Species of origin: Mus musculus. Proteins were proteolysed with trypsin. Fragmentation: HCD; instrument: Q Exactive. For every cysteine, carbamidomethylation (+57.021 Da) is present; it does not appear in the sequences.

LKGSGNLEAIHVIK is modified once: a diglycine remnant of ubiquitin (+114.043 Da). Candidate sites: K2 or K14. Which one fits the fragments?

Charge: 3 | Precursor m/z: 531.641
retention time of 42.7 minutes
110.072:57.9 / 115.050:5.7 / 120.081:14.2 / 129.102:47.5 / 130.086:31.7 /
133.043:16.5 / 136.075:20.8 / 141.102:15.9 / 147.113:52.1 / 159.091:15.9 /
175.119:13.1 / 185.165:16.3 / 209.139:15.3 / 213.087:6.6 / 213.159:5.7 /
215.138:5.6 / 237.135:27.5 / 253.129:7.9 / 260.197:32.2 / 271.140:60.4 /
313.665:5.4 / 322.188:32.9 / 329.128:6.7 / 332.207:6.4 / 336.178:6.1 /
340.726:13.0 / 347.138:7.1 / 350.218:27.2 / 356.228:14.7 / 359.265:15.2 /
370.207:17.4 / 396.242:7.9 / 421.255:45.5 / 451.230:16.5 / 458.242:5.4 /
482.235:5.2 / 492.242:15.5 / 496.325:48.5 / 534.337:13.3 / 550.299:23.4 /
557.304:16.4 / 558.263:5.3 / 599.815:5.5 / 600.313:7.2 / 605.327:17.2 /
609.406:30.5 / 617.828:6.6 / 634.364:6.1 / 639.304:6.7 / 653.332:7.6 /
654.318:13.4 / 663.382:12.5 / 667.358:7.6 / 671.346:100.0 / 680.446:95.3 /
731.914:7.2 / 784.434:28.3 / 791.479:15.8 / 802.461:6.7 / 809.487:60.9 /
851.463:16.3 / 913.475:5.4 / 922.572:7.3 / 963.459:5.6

With the modification on K2 there is a fit to b6 at 671.346, y6 at 680.446 and y7 at 809.487; with it on K14 there is not. The answer is K2, corresponding to LK[GG]GSGNLEAIHVIK.

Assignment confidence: secure, 99%
Fragment annotation: b6 = 671.35 | y6 = 680.45 | y7 = 809.49 | immonium H = 110.07 | y1 = 147.11 | y4 = 496.33 | y1-H2O = 129.10 | int(AIHV) = 421.26 | int(AIH) = 322.19 | y2 = 260.20 | y1-NH3 = 130.09 | y5 = 609.41 | b7 = 784.43 | int(HV) = 237.14 | int(IHV) = 350.22 | int(EAIH) = 451.23 | b5 = 557.30 | int(VI-CO) = 185.17 | y7-H2O = 791.48 | int(HV-CO) = 209.14 | y3 = 359.27 | b2 = 356.23 | b6-NH3 = 654.32 | y6^2+ = 340.73 | y7-H2O^2+ = 396.24 | b12^2+ = 667.36 | b6-H2O = 653.33 | y8 = 922.57 | y13-NH3^2+ = 731.91 | b11^2+ = 617.83 | b6^2+ = 336.18 | int(VI) = 213.16 | b8 = 913.48